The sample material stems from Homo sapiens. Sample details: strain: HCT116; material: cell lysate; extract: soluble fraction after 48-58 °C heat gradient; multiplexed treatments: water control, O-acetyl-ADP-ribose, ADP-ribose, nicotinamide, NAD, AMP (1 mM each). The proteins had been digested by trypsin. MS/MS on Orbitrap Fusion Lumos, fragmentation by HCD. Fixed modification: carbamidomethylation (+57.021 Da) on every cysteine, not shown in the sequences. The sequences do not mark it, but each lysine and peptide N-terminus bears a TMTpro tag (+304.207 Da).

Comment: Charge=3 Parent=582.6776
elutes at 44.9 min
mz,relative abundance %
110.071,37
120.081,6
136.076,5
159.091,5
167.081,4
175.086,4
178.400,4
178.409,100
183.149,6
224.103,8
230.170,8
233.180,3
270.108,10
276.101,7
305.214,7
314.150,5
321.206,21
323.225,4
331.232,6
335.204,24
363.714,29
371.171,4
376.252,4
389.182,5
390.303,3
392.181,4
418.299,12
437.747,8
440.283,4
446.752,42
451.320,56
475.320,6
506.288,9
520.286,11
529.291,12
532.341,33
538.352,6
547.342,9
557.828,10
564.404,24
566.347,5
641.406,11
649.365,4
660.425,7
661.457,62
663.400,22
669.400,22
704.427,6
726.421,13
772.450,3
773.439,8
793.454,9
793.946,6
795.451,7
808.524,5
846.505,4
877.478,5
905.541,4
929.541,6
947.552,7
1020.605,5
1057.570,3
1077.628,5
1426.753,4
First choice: LGGHGPS[Formyl]FPLK - 0.90
Calculated monoisotopic mass: 1745.0121 Da | Precursor error: -0.7 ppm | Matched intensity: 48% | Cleavages seen: 9 of 10 | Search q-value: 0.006 | Measured neutral mass: 1745.011 Da
Identified fragments: 451.320: y1 | 564.404: y2 | 661.457: y3 | 331.232: y3++ | 808.524: y4 | 1020.605: y6 | 1077.628: y7 | 418.299: b1 | 475.320: b2 | 532.341: b3 | 669.400: b4 | 335.204: b4++ | 726.421: b5 | 363.714: b5++ | 905.541: y5-H2O | 390.303: a1 | 641.406: a4 | 270.108: internal-GPS[Formyl] | 110.071: Imm-H | 120.081: Imm-F | 305.214: cleaved tag